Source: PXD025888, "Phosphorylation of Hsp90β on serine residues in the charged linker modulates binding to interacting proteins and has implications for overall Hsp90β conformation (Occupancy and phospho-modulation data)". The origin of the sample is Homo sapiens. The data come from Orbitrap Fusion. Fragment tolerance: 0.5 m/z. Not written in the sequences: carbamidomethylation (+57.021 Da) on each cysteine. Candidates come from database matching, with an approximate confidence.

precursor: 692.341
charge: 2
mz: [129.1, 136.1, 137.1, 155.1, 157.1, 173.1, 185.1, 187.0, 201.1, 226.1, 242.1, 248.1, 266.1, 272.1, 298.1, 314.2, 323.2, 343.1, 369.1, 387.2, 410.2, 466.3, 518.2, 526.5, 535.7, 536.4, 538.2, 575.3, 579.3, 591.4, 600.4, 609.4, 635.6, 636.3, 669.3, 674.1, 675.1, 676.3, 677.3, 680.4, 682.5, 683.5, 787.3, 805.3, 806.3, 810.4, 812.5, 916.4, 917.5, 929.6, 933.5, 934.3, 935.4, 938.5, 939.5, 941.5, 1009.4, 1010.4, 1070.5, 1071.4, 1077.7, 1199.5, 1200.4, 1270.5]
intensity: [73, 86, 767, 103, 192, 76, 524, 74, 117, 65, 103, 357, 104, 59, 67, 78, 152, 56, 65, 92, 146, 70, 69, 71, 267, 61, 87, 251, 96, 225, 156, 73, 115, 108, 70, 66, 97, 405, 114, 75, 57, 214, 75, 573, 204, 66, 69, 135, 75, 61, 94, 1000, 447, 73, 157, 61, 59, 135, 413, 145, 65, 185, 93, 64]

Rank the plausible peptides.
LAEK[Label:13C(6)15N(2)]EETGMAMR[Label:13C(6)15N(4)]
Confidence: 99%

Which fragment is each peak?
157.1 [a2] | 185.1 [y1 or b2] | 298.1 [y2-18] | 314.2 [b3] | 369.1 [y3-18] | 387.2 [y3] | 518.2 [y4] | 535.7 [y9^2] | 575.3 [y5] | 579.3 [b5] | 591.4 [y10-18^2 or b11-18^2] | 600.4 [y10^2 or b11^2] | 635.6 [y11^2] | 676.3 [y6] | 677.3 [y6 13C] | 680.4 [a6] | 683.5 [p-18^2] | 787.3 [y7-18] | 805.3 [y7] | 806.3 [y7 13C] | 916.4 [y8-18] | 917.5 [y8-18 13C] | 934.3 [y8] | 935.4 [y8 13C] | 1070.5 [y9] | 1071.4 [y9 13C] | 1199.5 [y10 or b11] | 1270.5 [y11]